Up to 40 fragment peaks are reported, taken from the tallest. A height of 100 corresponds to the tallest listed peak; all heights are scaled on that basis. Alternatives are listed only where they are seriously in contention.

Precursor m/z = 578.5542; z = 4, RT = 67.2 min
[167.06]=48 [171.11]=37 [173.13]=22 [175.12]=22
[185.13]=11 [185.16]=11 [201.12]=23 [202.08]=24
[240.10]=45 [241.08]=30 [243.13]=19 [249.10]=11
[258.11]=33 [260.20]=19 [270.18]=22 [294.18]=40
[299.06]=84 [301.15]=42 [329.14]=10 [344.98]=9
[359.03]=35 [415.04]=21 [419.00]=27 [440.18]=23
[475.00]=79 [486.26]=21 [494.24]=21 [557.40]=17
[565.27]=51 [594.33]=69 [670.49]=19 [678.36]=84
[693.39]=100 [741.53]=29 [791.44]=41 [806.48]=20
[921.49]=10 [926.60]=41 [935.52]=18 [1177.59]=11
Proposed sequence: GADHLALIEQEAQEIVSNVFK (confidence 99%)
Formula: C102H163N27O34
Mass error: +0.9 ppm
Matched intensity: 39%
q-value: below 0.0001
Protein's organism: Aliivibrio salmonicida
Assignments: 294.18 y2; 594.33 y5; 693.39 y6; 806.48 y7; 935.52 y8; 494.24 b5; 565.27 b6; 678.36 b7; 791.44 b8; 1177.59 b11; 301.15 int. VSN; 329.14 int. QEA

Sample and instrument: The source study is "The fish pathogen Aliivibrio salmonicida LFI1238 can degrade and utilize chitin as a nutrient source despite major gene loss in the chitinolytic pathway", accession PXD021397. Sample origin: Aliivibrio salmonicida LFI1238. Enzyme: trypsin. Run on Q Exactive, fragmented with HCD.